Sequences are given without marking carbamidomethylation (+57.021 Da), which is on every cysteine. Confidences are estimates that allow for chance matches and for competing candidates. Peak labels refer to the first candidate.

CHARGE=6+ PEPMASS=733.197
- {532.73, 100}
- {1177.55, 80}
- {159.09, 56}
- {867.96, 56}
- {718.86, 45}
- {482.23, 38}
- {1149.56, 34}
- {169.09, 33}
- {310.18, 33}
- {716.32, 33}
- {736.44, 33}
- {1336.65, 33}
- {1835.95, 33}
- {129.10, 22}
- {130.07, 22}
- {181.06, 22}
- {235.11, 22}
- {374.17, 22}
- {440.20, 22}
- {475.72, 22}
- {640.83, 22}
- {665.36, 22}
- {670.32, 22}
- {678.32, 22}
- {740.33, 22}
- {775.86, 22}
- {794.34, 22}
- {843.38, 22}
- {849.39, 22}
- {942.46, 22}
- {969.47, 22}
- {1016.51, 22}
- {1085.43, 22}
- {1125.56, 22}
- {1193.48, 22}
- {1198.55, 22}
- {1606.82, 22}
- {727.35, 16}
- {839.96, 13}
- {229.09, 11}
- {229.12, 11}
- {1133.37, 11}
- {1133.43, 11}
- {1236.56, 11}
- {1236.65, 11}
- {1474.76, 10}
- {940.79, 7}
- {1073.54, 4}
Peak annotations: 310.18 y2 +YK, 736.44 y6, 1606.82 y13, 867.96 y15++ +GA, 1835.95 y16 +T, 716.32 b7, 440.20 b8++ +Y, 532.73 b10++ +AN, 1177.55 b11 +I, 482.23 b14+++ +PAV, 1149.56 a11, 229.12 int EV, 159.09 immonium W
Leading candidate: NGHGHVNYANIPAVMYTHPEVAWTGANEEQLKEQGIKYK 90%
Mods: none; Molecular formula: C196H293N55O59S; Calculated mass: 4393.1338 Da; Cleavages seen: 10 of 38; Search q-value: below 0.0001; Order not fixed by the main ion series: N1-N7, A9-N10, P12-V14, M15-W23, G25-A26, N27-E33, Q34-K37, Y38-K39

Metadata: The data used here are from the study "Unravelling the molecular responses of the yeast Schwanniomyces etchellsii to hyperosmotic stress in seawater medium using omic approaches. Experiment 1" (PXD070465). Sample details: organism: Schwanniomyces etchellsii; strain: CECT 11406; material: yeast cells. Digested with trypsin. Source instrument: TripleTOF 6600+.